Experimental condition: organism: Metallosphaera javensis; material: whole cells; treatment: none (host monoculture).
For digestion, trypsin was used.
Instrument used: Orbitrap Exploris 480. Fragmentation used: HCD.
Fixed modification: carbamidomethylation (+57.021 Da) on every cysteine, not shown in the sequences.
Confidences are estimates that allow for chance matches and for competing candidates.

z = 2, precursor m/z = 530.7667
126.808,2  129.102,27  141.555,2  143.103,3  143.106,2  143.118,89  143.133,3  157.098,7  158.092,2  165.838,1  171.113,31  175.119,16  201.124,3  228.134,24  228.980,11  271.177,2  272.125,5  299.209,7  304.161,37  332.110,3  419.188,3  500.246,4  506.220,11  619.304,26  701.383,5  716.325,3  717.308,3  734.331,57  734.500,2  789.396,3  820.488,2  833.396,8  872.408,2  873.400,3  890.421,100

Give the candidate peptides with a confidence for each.
AVGVDLSDER - high

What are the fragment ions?
175.119 = y1; 304.161 = y2; 419.188 = y3; 506.220 = y4; 619.304 = y5; 734.331 = y6; 833.396 = y7; 890.421 = y8; 171.113 = b2; 228.134 = b3; 158.092 = y1-NH3; 716.325 = y6-H2O; 717.308 = y6-NH3; 872.408 = y8-H2O; 873.400 = y8-NH3; 143.118 = a2; 129.102 = VG-CO internal; 157.098 = VG internal; 201.124 = LS internal; 272.125 = GVD internal; 332.110 = SDE internal